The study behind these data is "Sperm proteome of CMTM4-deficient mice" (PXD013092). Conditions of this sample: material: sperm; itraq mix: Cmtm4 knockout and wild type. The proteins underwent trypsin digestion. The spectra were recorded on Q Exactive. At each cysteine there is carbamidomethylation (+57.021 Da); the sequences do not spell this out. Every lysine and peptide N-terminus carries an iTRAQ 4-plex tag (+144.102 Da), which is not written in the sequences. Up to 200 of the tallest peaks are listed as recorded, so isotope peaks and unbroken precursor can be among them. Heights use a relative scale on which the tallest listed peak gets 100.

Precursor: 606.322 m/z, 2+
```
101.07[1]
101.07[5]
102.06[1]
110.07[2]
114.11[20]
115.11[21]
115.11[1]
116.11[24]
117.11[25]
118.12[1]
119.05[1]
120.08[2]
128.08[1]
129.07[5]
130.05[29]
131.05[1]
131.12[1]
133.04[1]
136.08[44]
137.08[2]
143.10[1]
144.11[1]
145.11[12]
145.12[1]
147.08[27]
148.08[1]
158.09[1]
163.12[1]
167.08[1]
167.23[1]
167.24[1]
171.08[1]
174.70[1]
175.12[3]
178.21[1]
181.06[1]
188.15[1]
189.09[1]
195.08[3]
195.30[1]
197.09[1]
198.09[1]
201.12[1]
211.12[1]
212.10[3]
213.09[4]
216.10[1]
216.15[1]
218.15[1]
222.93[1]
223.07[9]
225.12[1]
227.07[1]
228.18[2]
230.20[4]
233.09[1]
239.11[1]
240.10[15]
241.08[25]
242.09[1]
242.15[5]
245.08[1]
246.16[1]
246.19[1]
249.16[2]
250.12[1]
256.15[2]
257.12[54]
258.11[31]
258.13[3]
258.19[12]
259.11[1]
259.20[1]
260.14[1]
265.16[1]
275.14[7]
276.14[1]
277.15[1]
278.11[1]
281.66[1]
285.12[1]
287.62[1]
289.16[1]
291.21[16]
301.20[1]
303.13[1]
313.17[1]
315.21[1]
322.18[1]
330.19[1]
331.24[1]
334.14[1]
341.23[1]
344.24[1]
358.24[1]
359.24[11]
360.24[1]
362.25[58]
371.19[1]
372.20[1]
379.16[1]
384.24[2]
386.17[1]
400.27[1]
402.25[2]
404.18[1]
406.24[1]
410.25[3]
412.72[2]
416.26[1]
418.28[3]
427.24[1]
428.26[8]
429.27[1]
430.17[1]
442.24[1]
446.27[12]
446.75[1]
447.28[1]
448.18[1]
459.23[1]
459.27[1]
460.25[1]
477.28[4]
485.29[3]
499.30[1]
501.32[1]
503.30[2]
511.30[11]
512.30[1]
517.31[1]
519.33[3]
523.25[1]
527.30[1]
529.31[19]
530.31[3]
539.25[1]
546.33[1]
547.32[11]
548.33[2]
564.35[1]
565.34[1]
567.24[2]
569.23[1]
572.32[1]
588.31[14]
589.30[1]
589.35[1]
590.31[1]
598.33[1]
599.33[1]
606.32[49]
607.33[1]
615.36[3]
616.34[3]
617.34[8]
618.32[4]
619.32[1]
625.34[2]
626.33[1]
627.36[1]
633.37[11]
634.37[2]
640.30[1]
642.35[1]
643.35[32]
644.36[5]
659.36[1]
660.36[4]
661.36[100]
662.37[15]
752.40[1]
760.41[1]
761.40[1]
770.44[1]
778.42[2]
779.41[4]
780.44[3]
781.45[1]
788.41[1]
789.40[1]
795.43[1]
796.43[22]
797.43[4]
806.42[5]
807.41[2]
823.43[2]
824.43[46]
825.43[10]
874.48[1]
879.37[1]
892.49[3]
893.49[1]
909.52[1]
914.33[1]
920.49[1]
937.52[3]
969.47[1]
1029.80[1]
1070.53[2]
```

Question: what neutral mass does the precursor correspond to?
That works out to 1210.629 Da: (m/z − 1.00728) × 2.

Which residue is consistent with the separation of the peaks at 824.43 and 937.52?
The separation is 113.09, consistent with leucine or isoleucine (L/I) at residue mass 113.08.

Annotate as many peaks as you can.
y1 at 147.08, y2 at 275.14, b1 at 258.19, b2 at 359.24, b3 at 446.27, b4 at 547.32, b5 at 661.36, b6 at 824.43, b7 at 937.52, y1-H2O at 129.07, y1-NH3 at 130.05, y2-H2O at 257.12, y2-NH3 at 258.11, y3-NH3 at 371.19, b2-H2O at 341.23, b3-H2O at 428.26, b4-H2O at 529.31, b5-H2O at 643.35, b6-H2O at 806.42, b7-NH3 at 920.49, a1 at 230.20, a2 at 331.24, a3 at 418.28, a4 at 519.33, a5 at 633.37, a6 at 796.43, a7 at 909.52, p^2+ at 606.32, internal TS-H2O at 171.08, internal TS at 189.09, internal TN-H2O at 198.09, internal TN at 216.10, internal IQ at 242.15, internal YI-CO at 249.16, internal NY-CO at 250.12, internal YI at 277.15, internal NY at 278.11, internal STN-H2O at 285.12, internal STN at 303.13, internal TNY at 379.16, internal TSTN at 404.18, immonium Q at 101.07, immonium Y at 136.08, tag ion at 145.11, reporter at 114.11, reporter at 115.11, reporter at 115.11, reporter at 116.11, reporter at 117.11, reporter isotope at 118.12, y1-NH3 isotope at 131.05, immonium Y isotope at 137.08, y1 isotope at 148.08, y2-H2O isotope at 258.13, y2-NH3 isotope at 259.11, b1 isotope at 259.20, y2 isotope at 276.14, b2 isotope at 360.24, b3-H2O isotope at 429.27, b3 isotope at 447.28, b4-H2O isotope at 530.31, b4 isotope at 548.33, a5 isotope at 634.37, b5-H2O isotope at 644.36, b5 isotope at 662.37, a6 isotope at 797.43, b6 isotope at 825.43

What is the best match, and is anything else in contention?
LTSTNYIQQ, probability 0.99

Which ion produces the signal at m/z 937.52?
The peak at m/z 937.52 is b7: the first 7 residues (LTSTNYI), charge 1+.